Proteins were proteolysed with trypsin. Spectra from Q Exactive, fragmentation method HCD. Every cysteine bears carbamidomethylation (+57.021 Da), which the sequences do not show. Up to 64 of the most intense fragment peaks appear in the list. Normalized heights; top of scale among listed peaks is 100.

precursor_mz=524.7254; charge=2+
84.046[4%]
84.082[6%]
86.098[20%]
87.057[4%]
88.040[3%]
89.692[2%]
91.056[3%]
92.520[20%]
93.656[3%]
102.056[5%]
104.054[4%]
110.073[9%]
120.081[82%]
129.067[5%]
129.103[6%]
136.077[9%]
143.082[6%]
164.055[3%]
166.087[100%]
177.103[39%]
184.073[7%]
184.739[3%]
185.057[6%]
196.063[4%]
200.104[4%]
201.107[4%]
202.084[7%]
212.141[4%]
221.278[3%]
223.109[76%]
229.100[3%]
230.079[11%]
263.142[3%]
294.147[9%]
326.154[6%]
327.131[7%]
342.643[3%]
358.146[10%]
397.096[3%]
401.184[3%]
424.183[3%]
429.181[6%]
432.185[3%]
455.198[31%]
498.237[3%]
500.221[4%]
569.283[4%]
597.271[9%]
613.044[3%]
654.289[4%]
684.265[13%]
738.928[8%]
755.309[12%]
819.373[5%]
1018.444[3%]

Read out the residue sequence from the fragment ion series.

The precursor ion at m/z 524.7254 carries charge 2+, so its neutral mass is 1047.436 Da.

y-ion series, C-terminus onward, starting at 19.018 (water plus a proton):
y1 166.087: +147.069 = F
y2 223.109: +57.022 = G
y3 294.147: +71.038 = A
y? 819.373: +525.226 = a gap of unknown composition
Gap from the last y ion to MH+: 229.07 = a gap that may be D + N (this step gives no order)

The b ladder begins at 1.007 (a proton) and is read from the N-terminus:
b2 230.079: +229.072 = a gap that may be D + N (this step gives no order)
b3 327.131: +97.052 = P
b4 424.183: +97.052 = P
b6 684.265: +260.082 = a gap that may be E + M (this step gives no order)
b7 755.309: +71.044 = A
From the last b ion to the whole peptide (MH+ - H2O): 275.12 = a gap that may be F + Q, or K + M(+15.99) (this step gives no order)

Partial sequence: [229.072]PP[260.082]AAGF.

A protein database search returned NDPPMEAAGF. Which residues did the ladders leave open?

229.072 Da is ND, whose residues add up to 229.070.
260.082 Da is ME, whose residues add up to 260.083.
Whole peptide: calculated 1047.433 Da, measured 1047.436.

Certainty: near certain, 99%
Matched peaks: 84.046 (immonium E-H2O) | 87.057 (a1) | 88.040 (immonium D) | 102.056 (immonium E) | 104.054 (immonium M) | 120.081 (immonium F) | 129.067 (int AG) | 143.082 (int AA) | 166.087 (y1) | 200.104 (int AAG) | 201.107 (int PM-CO) | 202.084 (a2) | 223.109 (y2) | 229.100 (int PM) | 230.079 (b2) | 294.147 (y3) | 326.154 (int PPM) | 327.131 (b3) | 358.146 (int PME) | 424.183 (b4) | 429.181 (int PMEA) | 455.198 (int PPME) | 500.221 (int PMEAA) | 597.271 (int PPMEAA) | 684.265 (b6) | 755.309 (b7) | 819.373 (y8)